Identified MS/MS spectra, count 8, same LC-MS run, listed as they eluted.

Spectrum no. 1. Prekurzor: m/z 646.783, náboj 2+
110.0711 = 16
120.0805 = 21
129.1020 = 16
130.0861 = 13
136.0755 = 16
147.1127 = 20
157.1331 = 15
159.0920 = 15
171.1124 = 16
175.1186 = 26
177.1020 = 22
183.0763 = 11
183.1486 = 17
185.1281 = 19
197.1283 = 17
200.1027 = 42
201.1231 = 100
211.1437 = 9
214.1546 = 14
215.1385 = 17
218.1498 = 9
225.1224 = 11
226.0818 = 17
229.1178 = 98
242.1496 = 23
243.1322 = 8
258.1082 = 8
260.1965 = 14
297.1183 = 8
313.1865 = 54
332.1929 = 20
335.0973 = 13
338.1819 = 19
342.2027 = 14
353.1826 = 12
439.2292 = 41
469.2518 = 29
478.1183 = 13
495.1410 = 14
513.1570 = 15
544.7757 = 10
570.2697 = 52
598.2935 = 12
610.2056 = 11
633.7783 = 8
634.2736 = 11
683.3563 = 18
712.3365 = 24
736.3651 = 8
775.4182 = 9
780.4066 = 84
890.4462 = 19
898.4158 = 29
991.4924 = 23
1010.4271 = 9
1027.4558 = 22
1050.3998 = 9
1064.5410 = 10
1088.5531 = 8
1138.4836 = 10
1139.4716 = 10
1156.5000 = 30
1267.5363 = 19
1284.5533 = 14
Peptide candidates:
1. (pyro)-QNGDDPLMTYR | secure
Fragment annotation:
110.0711 = 16 [?]
120.0805 = 21 [?]
129.1020 = 16 [?]
130.0861 = 13 [?]
136.0755 = 16 [Imm-Y]
147.1127 = 20 [?]
157.1331 = 15 [?]
159.0920 = 15 [?]
171.1124 = 16 [?]
175.1186 = 26 [y1]
177.1020 = 22 [?]
183.0763 = 11 [?]
183.1486 = 17 [?]
185.1281 = 19 [?]
197.1283 = 17 [?]
200.1027 = 42 [?]
201.1231 = 100 [?]
211.1437 = 9 [?]
214.1546 = 14 [?]
215.1385 = 17 [?]
218.1498 = 9 [?]
225.1224 = 11 [?]
226.0818 = 17 [b2]
229.1178 = 98 [?]
242.1496 = 23 [?]
243.1322 = 8 [?]
258.1082 = 8 [?]
260.1965 = 14 [?]
297.1183 = 8 [?]
313.1865 = 54 [?]
332.1929 = 20 [?]
335.0973 = 13 [?]
338.1819 = 19 [y2]
342.2027 = 14 [?]
353.1826 = 12 [?]
439.2292 = 41 [y3]
469.2518 = 29 [?]
478.1183 = 13 [?]
495.1410 = 14 [b5-H2O]
513.1570 = 15 [b5]
544.7757 = 10 [?]
570.2697 = 52 [y4]
598.2935 = 12 [?]
610.2056 = 11 [b6]
633.7783 = 8 [?]
634.2736 = 11 [?]
683.3563 = 18 [y5]
712.3365 = 24 [?]
736.3651 = 8 [?]
775.4182 = 9 [?]
780.4066 = 84 [y6]
890.4462 = 19 [?]
898.4158 = 29 [?]
991.4924 = 23 [?]
1010.4271 = 9 [?]
1027.4558 = 22 [?]
1050.3998 = 9 [?]
1064.5410 = 10 [?]
1088.5531 = 8 [?]
1138.4836 = 10 [?]
1139.4716 = 10 [?]
1156.5000 = 30 [?]
1267.5363 = 19 [?]
1284.5533 = 14 [?]

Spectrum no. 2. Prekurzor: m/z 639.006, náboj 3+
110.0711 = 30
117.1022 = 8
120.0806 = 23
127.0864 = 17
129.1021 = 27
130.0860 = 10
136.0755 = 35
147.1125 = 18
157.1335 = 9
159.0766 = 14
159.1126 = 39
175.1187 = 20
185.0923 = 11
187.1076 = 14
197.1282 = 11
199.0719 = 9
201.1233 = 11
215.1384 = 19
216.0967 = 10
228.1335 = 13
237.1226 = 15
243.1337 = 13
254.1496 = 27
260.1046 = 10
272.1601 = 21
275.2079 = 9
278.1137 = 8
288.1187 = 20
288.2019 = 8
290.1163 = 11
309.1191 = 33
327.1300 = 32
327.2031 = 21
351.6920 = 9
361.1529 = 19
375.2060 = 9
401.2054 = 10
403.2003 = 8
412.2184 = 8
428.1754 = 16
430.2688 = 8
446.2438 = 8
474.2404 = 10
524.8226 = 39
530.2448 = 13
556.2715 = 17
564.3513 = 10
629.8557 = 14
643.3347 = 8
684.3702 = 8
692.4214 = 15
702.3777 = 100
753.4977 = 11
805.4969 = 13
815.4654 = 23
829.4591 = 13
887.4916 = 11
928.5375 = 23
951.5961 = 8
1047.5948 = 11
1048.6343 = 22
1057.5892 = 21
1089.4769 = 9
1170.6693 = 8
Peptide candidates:
1. ESQISAEIELLPTNDKK | probable
Fragment annotation:
110.0711 = 30 [?]
117.1022 = 8 [?]
120.0806 = 23 [?]
127.0864 = 17 [?]
129.1021 = 27 [y1-H2O]
130.0860 = 10 [y1-NH3]
136.0755 = 35 [?]
147.1125 = 18 [y1]
157.1335 = 9 [?]
159.0766 = 14 [?]
159.1126 = 39 [?]
175.1187 = 20 [?]
185.0923 = 11 [?]
187.1076 = 14 [y3-NH3²⁺]
197.1282 = 11 [?]
199.0719 = 9 [b2-H2O]
201.1233 = 11 [?]
215.1384 = 19 [?]
216.0967 = 10 [?]
228.1335 = 13 [?]
237.1226 = 15 [?]
243.1337 = 13 [?]
254.1496 = 27 [internal ISA-H2O]
260.1046 = 10 [?]
272.1601 = 21 [internal ISA]
275.2079 = 9 [y2]
278.1137 = 8 [?]
288.1187 = 20 [internal SAE]
288.2019 = 8 [?]
290.1163 = 11 [?]
309.1191 = 33 [?]
327.1300 = 32 [b3-H2O]
327.2031 = 21 [?]
351.6920 = 9 [y6²⁺]
361.1529 = 19 [?]
375.2060 = 9 [?]
401.2054 = 10 [internal ISAE]
403.2003 = 8 [?]
412.2184 = 8 [?]
428.1754 = 16 [internal PTND]
430.2688 = 8 [?]
446.2438 = 8 [?]
474.2404 = 10 [?]
524.8226 = 39 [?]
530.2448 = 13 [?]
556.2715 = 17 [internal PTNDK]
564.3513 = 10 [?]
629.8557 = 14 [?]
643.3347 = 8 [?]
684.3702 = 8 [y6-H2O]
692.4214 = 15 [?]
702.3777 = 100 [y6]
753.4977 = 11 [?]
805.4969 = 13 [?]
815.4654 = 23 [y7]
829.4591 = 13 [?]
887.4916 = 11 [?]
928.5375 = 23 [y8]
951.5961 = 8 [?]
1047.5948 = 11 [?]
1048.6343 = 22 [?]
1057.5892 = 21 [y9]
1089.4769 = 9 [?]
1170.6693 = 8 [y10]

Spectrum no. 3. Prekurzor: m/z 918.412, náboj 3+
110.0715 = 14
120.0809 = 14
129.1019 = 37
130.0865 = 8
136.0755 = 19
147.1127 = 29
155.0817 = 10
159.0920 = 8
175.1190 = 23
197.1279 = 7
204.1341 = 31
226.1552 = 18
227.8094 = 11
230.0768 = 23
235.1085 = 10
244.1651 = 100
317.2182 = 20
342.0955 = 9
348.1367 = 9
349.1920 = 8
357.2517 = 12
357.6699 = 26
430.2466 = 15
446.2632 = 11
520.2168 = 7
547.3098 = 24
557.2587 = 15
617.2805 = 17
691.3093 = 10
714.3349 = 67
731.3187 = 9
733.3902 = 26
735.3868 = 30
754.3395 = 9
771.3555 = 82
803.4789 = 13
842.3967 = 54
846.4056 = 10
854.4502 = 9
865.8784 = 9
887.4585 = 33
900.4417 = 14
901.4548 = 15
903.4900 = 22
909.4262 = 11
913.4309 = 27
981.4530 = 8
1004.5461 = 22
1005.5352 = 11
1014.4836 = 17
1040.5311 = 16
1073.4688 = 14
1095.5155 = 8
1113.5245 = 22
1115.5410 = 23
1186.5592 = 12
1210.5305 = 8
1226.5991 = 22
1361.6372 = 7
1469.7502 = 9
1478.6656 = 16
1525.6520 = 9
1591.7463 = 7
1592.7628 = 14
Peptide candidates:
1. ALNDGGYGPYSDVSEITTAAGPPGQC(cam)R | probable
Fragment annotation:
110.0715 = 14 [?]
120.0809 = 14 [?]
129.1019 = 37 [?]
130.0865 = 8 [?]
136.0755 = 19 [Imm-Y]
147.1127 = 29 [?]
155.0817 = 10 [?]
159.0920 = 8 [?]
175.1190 = 23 [y1]
197.1279 = 7 [?]
204.1341 = 31 [?]
226.1552 = 18 [?]
227.8094 = 11 [?]
230.0768 = 23 [internal DGG]
235.1085 = 10 [?]
244.1651 = 100 [?]
317.2182 = 20 [?]
342.0955 = 9 [?]
348.1367 = 9 [?]
349.1920 = 8 [?]
357.2517 = 12 [?]
357.6699 = 26 [y6²⁺]
430.2466 = 15 [?]
446.2632 = 11 [?]
520.2168 = 7 [?]
547.3098 = 24 [?]
557.2587 = 15 [?]
617.2805 = 17 [y5]
691.3093 = 10 [b7]
714.3349 = 67 [y6]
731.3187 = 9 [?]
733.3902 = 26 [?]
735.3868 = 30 [?]
754.3395 = 9 [y7-NH3]
771.3555 = 82 [y7]
803.4789 = 13 [?]
842.3967 = 54 [y8]
846.4056 = 10 [?]
854.4502 = 9 [?]
865.8784 = 9 [?]
887.4585 = 33 [?]
900.4417 = 14 [?]
901.4548 = 15 [?]
903.4900 = 22 [?]
909.4262 = 11 [?]
913.4309 = 27 [y9]
981.4530 = 8 [?]
1004.5461 = 22 [?]
1005.5352 = 11 [?]
1014.4836 = 17 [y10]
1040.5311 = 16 [?]
1073.4688 = 14 [?]
1095.5155 = 8 [?]
1113.5245 = 22 [y21²⁺]
1115.5410 = 23 [y11]
1186.5592 = 12 [?]
1210.5305 = 8 [?]
1226.5991 = 22 [?]
1361.6372 = 7 [?]
1469.7502 = 9 [?]
1478.6656 = 16 [?]
1525.6520 = 9 [b15]
1591.7463 = 7 [?]
1592.7628 = 14 [?]

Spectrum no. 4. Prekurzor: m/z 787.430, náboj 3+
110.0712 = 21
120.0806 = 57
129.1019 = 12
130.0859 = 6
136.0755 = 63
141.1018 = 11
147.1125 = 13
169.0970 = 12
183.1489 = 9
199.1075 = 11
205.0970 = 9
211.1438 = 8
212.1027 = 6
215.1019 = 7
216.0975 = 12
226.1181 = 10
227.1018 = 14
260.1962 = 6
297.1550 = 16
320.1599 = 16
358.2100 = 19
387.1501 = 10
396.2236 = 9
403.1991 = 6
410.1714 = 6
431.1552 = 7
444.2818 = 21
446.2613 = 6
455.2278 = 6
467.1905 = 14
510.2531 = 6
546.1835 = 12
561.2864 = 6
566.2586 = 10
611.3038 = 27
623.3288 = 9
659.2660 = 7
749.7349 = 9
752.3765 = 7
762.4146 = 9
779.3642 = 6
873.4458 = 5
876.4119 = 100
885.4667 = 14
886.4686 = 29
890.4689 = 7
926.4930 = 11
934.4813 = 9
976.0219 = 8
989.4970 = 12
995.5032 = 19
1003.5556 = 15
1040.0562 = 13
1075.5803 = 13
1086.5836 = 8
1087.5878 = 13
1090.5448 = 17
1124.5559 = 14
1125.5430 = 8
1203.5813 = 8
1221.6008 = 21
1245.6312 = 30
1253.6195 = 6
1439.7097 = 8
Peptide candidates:
1. IPAGAVSVLLGHPDVSGSTSAPSLK | probable
Fragment annotation:
110.0712 = 21 [Imm-H]
120.0806 = 57 [?]
129.1019 = 12 [y1-H2O]
130.0859 = 6 [y1-NH3]
136.0755 = 63 [?]
141.1018 = 11 [?]
147.1125 = 13 [y1]
169.0970 = 12 [?]
183.1489 = 9 [a2]
199.1075 = 11 [?]
205.0970 = 9 [?]
211.1438 = 8 [b2]
212.1027 = 6 [?]
215.1019 = 7 [?]
216.0975 = 12 [?]
226.1181 = 10 [internal PAG]
227.1018 = 14 [?]
260.1962 = 6 [y2]
297.1550 = 16 [internal PAGA]
320.1599 = 16 [?]
358.2100 = 19 [?]
387.1501 = 10 [?]
396.2236 = 9 [internal PAGAV]
403.1991 = 6 [?]
410.1714 = 6 [?]
431.1552 = 7 [?]
444.2818 = 21 [y4]
446.2613 = 6 [?]
455.2278 = 6 [?]
467.1905 = 14 [?]
510.2531 = 6 [?]
546.1835 = 12 [?]
561.2864 = 6 [?]
566.2586 = 10 [?]
611.3038 = 27 [?]
623.3288 = 9 [?]
659.2660 = 7 [?]
749.7349 = 9 [y24³⁺]
752.3765 = 7 [?]
762.4146 = 9 [?]
779.3642 = 6 [?]
873.4458 = 5 [?]
876.4119 = 100 [?]
885.4667 = 14 [?]
886.4686 = 29 [?]
890.4689 = 7 [?]
926.4930 = 11 [y19²⁺]
934.4813 = 9 [y10]
976.0219 = 8 [y20²⁺]
989.4970 = 12 [?]
995.5032 = 19 [?]
1003.5556 = 15 [?]
1040.0562 = 13 [y22²⁺]
1075.5803 = 13 [y23²⁺]
1086.5836 = 8 [?]
1087.5878 = 13 [?]
1090.5448 = 17 [?]
1124.5559 = 14 [?]
1125.5430 = 8 [?]
1203.5813 = 8 [?]
1221.6008 = 21 [?]
1245.6312 = 30 [y13]
1253.6195 = 6 [?]
1439.7097 = 8 [y15]
Probable co-eluting peptide: FGFPEGSVELYAEK, charge 2, m/z 786.88; its peaks: b2 205.10; y4 510.25; y6 752.38; y9 995.50; y11 1221.60

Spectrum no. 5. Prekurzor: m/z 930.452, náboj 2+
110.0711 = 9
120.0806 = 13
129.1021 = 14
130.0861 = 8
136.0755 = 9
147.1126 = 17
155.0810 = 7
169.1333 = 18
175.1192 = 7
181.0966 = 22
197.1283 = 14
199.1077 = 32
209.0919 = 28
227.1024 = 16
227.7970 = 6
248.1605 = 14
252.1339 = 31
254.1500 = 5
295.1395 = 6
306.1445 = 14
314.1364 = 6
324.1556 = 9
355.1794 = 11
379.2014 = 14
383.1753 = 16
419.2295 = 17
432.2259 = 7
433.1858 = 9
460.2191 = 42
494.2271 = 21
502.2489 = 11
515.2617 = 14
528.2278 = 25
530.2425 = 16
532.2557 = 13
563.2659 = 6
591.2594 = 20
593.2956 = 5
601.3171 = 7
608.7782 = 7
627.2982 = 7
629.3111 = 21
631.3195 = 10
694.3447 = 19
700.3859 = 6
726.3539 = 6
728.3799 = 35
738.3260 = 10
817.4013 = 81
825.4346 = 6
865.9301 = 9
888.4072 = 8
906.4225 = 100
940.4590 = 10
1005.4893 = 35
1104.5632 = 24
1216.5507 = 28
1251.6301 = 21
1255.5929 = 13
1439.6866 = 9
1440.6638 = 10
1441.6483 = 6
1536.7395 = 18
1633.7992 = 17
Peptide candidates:
1. EPPPGMFVVPDTVDMTK | secure
Fragment annotation:
110.0711 = 9 [?]
120.0806 = 13 [Imm-F]
129.1021 = 14 [y1-H2O]
130.0861 = 8 [y1-NH3]
136.0755 = 9 [?]
147.1126 = 17 [y1]
155.0810 = 7 [internal PG]
169.1333 = 18 [internal VP-CO]
175.1192 = 7 [?]
181.0966 = 22 [?]
197.1283 = 14 [internal VP]
199.1077 = 32 [a2]
209.0919 = 28 [b2-H2O]
227.1024 = 16 [b2]
227.7970 = 6 [?]
248.1605 = 14 [y2]
252.1339 = 31 [internal PPG]
254.1500 = 5 [?]
295.1395 = 6 [?]
306.1445 = 14 [b3-H2O]
314.1364 = 6 [internal PDT]
324.1556 = 9 [b3]
355.1794 = 11 [?]
379.2014 = 14 [y3]
383.1753 = 16 [internal PPGM]
419.2295 = 17 [?]
432.2259 = 7 [?]
433.1858 = 9 [?]
460.2191 = 42 [b5-H2O]
494.2271 = 21 [y4]
502.2489 = 11 [?]
515.2617 = 14 [?]
528.2278 = 25 [internal PDTVD]
530.2425 = 16 [internal PPGMF]
532.2557 = 13 [internal PGMFV]
563.2659 = 6 [?]
591.2594 = 20 [b6-H2O]
593.2956 = 5 [y5]
601.3171 = 7 [?]
608.7782 = 7 [?]
627.2982 = 7 [internal PPPGMF]
629.3111 = 21 [internal PPGMFV]
631.3195 = 10 [?]
694.3447 = 19 [y6]
700.3859 = 6 [?]
726.3539 = 6 [?]
728.3799 = 35 [?]
738.3260 = 10 [b7-H2O]
817.4013 = 81 [y15²⁺]
825.4346 = 6 [?]
865.9301 = 9 [y16²⁺]
888.4072 = 8 [y8-H2O]
906.4225 = 100 [y8]
940.4590 = 10 [?]
1005.4893 = 35 [y9]
1104.5632 = 24 [y10]
1216.5507 = 28 [?]
1251.6301 = 21 [y11]
1255.5929 = 13 [?]
1439.6866 = 9 [y13]
1440.6638 = 10 [?]
1441.6483 = 6 [?]
1536.7395 = 18 [y14]
1633.7992 = 17 [y15]

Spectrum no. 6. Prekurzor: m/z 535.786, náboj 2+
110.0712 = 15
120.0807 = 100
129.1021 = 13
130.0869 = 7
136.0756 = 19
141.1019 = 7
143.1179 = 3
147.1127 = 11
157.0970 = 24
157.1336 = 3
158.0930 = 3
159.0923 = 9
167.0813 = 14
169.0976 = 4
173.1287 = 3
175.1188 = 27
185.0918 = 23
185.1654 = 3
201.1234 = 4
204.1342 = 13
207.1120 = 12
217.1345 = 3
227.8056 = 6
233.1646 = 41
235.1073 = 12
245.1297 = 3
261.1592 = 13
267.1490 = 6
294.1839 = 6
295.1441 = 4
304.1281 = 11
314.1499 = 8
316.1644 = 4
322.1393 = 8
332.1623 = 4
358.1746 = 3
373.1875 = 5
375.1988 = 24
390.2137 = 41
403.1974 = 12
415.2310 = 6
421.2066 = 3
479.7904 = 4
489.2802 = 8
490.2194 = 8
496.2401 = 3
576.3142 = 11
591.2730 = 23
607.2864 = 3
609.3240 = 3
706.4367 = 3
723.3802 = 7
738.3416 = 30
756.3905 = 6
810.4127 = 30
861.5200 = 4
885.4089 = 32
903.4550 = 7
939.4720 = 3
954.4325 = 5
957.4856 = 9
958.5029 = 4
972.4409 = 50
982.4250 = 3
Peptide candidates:
1. IFSFSVWGK | secure
Fragment annotation:
110.0712 = 15 [?]
120.0807 = 100 [Imm-F]
129.1021 = 13 [y1-H2O]
130.0869 = 7 [y1-NH3]
136.0756 = 19 [?]
141.1019 = 7 [?]
143.1179 = 3 [?]
147.1127 = 11 [y1]
157.0970 = 24 [?]
157.1336 = 3 [?]
158.0930 = 3 [?]
159.0923 = 9 [Imm-W]
167.0813 = 14 [?]
169.0976 = 4 [?]
173.1287 = 3 [?]
175.1188 = 27 [?]
185.0918 = 23 [?]
185.1654 = 3 [?]
201.1234 = 4 [?]
204.1342 = 13 [y2]
207.1120 = 12 [?]
217.1345 = 3 [?]
227.8056 = 6 [?]
233.1646 = 41 [a2]
235.1073 = 12 [?]
245.1297 = 3 [?]
261.1592 = 13 [b2]
267.1490 = 6 [?]
294.1839 = 6 [?]
295.1441 = 4 [?]
304.1281 = 11 [internal SFS-H2O]
314.1499 = 8 [?]
316.1644 = 4 [?]
322.1393 = 8 [internal SFS]
332.1623 = 4 [?]
358.1746 = 3 [?]
373.1875 = 5 [y3-NH3]
375.1988 = 24 [?]
390.2137 = 41 [y3]
403.1974 = 12 [?]
415.2310 = 6 [?]
421.2066 = 3 [internal SFSV]
479.7904 = 4 [?]
489.2802 = 8 [y4]
490.2194 = 8 [?]
496.2401 = 3 [?]
576.3142 = 11 [y5]
591.2730 = 23 [?]
607.2864 = 3 [?]
609.3240 = 3 [?]
706.4367 = 3 [?]
723.3802 = 7 [y6]
738.3416 = 30 [?]
756.3905 = 6 [?]
810.4127 = 30 [y7]
861.5200 = 4 [?]
885.4089 = 32 [?]
903.4550 = 7 [?]
939.4720 = 3 [y8-H2O]
954.4325 = 5 [?]
957.4856 = 9 [y8]
958.5029 = 4 [?]
972.4409 = 50 [?]
982.4250 = 3 [?]

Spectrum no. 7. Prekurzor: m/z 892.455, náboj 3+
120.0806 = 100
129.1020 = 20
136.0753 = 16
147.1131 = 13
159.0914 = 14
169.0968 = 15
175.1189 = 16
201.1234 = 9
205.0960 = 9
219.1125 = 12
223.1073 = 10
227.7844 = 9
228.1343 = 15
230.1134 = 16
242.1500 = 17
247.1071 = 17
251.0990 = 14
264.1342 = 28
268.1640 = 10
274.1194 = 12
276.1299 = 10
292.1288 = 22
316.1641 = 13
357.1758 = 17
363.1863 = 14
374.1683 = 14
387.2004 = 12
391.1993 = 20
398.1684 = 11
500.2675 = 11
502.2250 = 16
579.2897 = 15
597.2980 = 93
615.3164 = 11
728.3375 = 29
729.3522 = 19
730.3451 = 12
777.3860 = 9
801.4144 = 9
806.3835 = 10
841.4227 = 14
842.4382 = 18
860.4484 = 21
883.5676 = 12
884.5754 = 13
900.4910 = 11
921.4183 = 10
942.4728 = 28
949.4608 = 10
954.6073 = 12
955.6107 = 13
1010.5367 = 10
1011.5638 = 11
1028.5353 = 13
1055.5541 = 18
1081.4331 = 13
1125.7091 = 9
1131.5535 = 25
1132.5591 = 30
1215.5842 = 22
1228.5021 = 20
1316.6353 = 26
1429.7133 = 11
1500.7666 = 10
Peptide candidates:
1. QYVQLDLPAFALTC(cam)LTLMPHSEK | secure
Fragment annotation:
120.0806 = 100 [Imm-F]
129.1020 = 20 [y1-H2O]
136.0753 = 16 [Imm-Y]
147.1131 = 13 [y1]
159.0914 = 14 [?]
169.0968 = 15 [internal PA]
175.1189 = 16 [?]
201.1234 = 9 [?]
205.0960 = 9 [?]
219.1125 = 12 [internal AF]
223.1073 = 10 [?]
227.7844 = 9 [?]
228.1343 = 15 [internal VQ]
230.1134 = 16 [?]
242.1500 = 17 [internal QL]
247.1071 = 17 [?]
251.0990 = 14 [?]
264.1342 = 28 [a2]
268.1640 = 10 [?]
274.1194 = 12 [b2-H2O]
276.1299 = 10 [?]
292.1288 = 22 [b2]
316.1641 = 13 [internal PAF]
357.1758 = 17 [internal QLD]
363.1863 = 14 [y3]
374.1683 = 14 [b3-NH3]
387.2004 = 12 [internal PAFA]
391.1993 = 20 [b3]
398.1684 = 11 [?]
500.2675 = 11 [?]
502.2250 = 16 [b4-NH3]
579.2897 = 15 [y5-H2O]
597.2980 = 93 [y5]
615.3164 = 11 [b5-NH3]
728.3375 = 29 [y6]
729.3522 = 19 [b6-H2O]
730.3451 = 12 [b6-NH3]
777.3860 = 9 [?]
801.4144 = 9 [?]
806.3835 = 10 [?]
841.4227 = 14 [y7]
842.4382 = 18 [b7-H2O]
860.4484 = 21 [b7]
883.5676 = 12 [?]
884.5754 = 13 [?]
900.4910 = 11 [?]
921.4183 = 10 [?]
942.4728 = 28 [y8]
949.4608 = 10 [?]
954.6073 = 12 [?]
955.6107 = 13 [?]
1010.5367 = 10 [b9-H2O]
1011.5638 = 11 [?]
1028.5353 = 13 [b9]
1055.5541 = 18 [y9]
1081.4331 = 13 [?]
1125.7091 = 9 [?]
1131.5535 = 25 [?]
1132.5591 = 30 [?]
1215.5842 = 22 [y10]
1228.5021 = 20 [?]
1316.6353 = 26 [y11]
1429.7133 = 11 [y12]
1500.7666 = 10 [y13]

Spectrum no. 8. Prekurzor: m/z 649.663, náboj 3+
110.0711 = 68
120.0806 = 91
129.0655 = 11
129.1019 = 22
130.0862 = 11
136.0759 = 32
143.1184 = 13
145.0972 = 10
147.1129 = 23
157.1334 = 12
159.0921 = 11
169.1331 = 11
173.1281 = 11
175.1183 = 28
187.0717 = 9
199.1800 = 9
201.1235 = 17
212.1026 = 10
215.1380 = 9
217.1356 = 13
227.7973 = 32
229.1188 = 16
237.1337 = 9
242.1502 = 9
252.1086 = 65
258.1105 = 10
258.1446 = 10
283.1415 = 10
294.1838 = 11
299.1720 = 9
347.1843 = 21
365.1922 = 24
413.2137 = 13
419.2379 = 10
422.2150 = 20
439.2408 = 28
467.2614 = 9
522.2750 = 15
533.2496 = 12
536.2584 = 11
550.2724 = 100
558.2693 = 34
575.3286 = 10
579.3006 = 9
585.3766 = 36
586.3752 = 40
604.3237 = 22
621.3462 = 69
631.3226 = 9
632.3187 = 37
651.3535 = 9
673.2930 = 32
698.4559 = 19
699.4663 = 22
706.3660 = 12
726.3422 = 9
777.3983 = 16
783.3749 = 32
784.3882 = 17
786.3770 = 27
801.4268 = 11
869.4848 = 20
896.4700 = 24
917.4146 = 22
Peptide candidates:
1. TAQLTSLAMLMLDGYYR | probable
Fragment annotation:
110.0711 = 68 [?]
120.0806 = 91 [?]
129.0655 = 11 [?]
129.1019 = 22 [?]
130.0862 = 11 [?]
136.0759 = 32 [Imm-Y]
143.1184 = 13 [?]
145.0972 = 10 [a2]
147.1129 = 23 [?]
157.1334 = 12 [?]
159.0921 = 11 [?]
169.1331 = 11 [?]
173.1281 = 11 [?]
175.1183 = 28 [y1]
187.0717 = 9 [?]
199.1800 = 9 [?]
201.1235 = 17 [?]
212.1026 = 10 [?]
215.1380 = 9 [?]
217.1356 = 13 [?]
227.7973 = 32 [?]
229.1188 = 16 [?]
237.1337 = 9 [?]
242.1502 = 9 [?]
252.1086 = 65 [?]
258.1105 = 10 [?]
258.1446 = 10 [?]
283.1415 = 10 [b3-H2O]
294.1838 = 11 [?]
299.1720 = 9 [?]
347.1843 = 21 [?]
365.1922 = 24 [?]
413.2137 = 13 [?]
419.2379 = 10 [?]
422.2150 = 20 [?]
439.2408 = 28 [?]
467.2614 = 9 [?]
522.2750 = 15 [?]
533.2496 = 12 [?]
536.2584 = 11 [?]
550.2724 = 100 [?]
558.2693 = 34 [y4]
575.3286 = 10 [?]
579.3006 = 9 [?]
585.3766 = 36 [?]
586.3752 = 40 [?]
604.3237 = 22 [?]
621.3462 = 69 [?]
631.3226 = 9 [?]
632.3187 = 37 [?]
651.3535 = 9 [?]
673.2930 = 32 [y5]
698.4559 = 19 [?]
699.4663 = 22 [?]
706.3660 = 12 [?]
726.3422 = 9 [?]
777.3983 = 16 [?]
783.3749 = 32 [?]
784.3882 = 17 [?]
786.3770 = 27 [y6]
801.4268 = 11 [?]
869.4848 = 20 [?]
896.4700 = 24 [?]
917.4146 = 22 [y7]

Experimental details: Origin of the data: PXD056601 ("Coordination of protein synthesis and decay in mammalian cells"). The sample under study is from Mus musculus. The proteins underwent trypsin digestion. Spectra were recorded on Orbitrap Exploris 480 using HCD fragmentation.